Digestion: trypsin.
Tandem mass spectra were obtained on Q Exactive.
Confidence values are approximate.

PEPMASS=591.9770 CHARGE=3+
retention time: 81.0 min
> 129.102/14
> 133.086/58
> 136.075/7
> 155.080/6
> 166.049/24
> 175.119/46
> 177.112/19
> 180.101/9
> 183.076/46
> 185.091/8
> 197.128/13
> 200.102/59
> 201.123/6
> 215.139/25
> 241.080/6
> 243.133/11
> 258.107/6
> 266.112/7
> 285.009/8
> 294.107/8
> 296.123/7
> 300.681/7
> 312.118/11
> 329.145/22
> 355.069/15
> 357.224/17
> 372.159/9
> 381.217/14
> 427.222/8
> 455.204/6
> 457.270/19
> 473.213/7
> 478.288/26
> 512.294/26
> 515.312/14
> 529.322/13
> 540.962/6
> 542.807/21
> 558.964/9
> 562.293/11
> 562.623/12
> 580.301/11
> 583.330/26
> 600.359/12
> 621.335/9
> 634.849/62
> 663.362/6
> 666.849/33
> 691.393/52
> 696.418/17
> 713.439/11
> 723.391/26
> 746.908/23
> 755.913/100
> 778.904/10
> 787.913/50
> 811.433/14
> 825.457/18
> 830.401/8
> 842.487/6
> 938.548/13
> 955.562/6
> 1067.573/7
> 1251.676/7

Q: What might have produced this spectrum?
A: AQEIM(ox)TELEIAPTRR
Conf.: almost certain
Close rivals: nothing close

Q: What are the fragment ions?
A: 175.12 (y1), 183.08 (b2-17), 200.10 (b2), 215.14 (internal EI-28), 243.13 (internal EI), 258.11 (internal QE), 300.68 (y5^2), 312.12 (b3-17), 329.15 (b3), 357.22 (y6^2), 478.29 (y8^2), 512.29 (y4-17), 529.32 (y4), 542.81 (y9^2), 583.33 (y5-17), 600.36 (y5), 634.85 (y11-64^2), 666.85 (y11^2), 691.39 (y12-64^2), 696.42 (y6-17), 713.44 (y6), 723.39 (y12^2), 755.91 (y13-64^2), 778.90 (y13-18^2), 787.91 (y13^2), 825.46 (y7-17), 842.49 (y7), 938.55 (y8-17), 955.56 (y8), 1067.57 (y9-17)

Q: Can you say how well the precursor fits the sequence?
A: The theoretical value, m/z 591.9770, yields a relative error of 0.0 ppm.